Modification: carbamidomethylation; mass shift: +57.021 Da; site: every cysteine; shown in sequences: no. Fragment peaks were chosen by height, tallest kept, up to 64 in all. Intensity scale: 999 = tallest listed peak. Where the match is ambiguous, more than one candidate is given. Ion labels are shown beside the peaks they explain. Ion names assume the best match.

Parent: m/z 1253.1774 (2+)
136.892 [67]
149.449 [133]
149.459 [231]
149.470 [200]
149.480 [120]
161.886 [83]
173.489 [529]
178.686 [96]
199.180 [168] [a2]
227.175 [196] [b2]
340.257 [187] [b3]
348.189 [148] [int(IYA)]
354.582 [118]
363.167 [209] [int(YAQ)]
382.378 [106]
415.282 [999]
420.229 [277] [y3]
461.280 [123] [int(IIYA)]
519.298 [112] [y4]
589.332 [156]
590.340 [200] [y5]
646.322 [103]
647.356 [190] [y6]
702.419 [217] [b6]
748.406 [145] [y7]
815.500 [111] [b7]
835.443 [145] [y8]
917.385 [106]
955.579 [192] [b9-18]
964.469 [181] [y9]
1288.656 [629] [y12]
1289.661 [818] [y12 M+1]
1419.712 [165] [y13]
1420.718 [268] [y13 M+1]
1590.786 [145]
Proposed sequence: LIIYAQLTGLMPQVESTGAVCLK - 0.99
Modifications: only the fixed ones
Elemental formula: C112H189N27O33S2
Mass error: +0.8 ppm
Intensity explained: 59%
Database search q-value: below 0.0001
Protein: von Willebrand factor A domain-containing protein 5A (Vwa5a, Q99KC8)
Protein's organism: Mus musculus
Measured neutral mass: 2504.340 Da

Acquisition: The sample material stems from Mus musculus. Proteins were subjected to digestion with trypsin. Spectra from Orbitrap Fusion Lumos, fragmentation method HCD.